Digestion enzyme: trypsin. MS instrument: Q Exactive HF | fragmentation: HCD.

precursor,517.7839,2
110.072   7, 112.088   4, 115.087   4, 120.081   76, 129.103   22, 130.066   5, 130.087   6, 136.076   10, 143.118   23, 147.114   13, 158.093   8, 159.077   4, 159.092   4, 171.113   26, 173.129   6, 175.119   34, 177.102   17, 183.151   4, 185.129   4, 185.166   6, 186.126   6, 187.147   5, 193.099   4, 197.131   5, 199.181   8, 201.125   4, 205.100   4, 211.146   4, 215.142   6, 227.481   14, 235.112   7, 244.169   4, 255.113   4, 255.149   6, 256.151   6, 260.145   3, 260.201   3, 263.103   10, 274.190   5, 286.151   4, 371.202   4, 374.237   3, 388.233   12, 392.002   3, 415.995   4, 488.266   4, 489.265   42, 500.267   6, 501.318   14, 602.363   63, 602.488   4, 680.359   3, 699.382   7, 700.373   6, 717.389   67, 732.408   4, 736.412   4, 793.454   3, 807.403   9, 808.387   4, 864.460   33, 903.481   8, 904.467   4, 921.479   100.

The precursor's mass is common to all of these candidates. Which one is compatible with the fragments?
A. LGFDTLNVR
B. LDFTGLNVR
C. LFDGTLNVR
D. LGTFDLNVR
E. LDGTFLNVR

(A)

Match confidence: firm, 99%
Explained peaks: 112.088 is imm(R-NH3) | 120.081 is imm(F) | 143.118 is a(2) | 158.093 is y(1)-NH3 | 171.113 is b(2) | 175.119 is y(1) | 177.102 is int. GF-CO | 205.100 is int. GF | 263.103 is int. FD | 274.190 is y(2) | 371.202 is y(3)-NH3 | 388.233 is y(3) | 501.318 is y(4) | 602.363 is y(5) | 699.382 is y(6)-H2O | 700.373 is y(6)-NH3 | 717.389 is y(6) | 864.460 is y(7) | 903.481 is y(8)-H2O | 921.479 is y(8)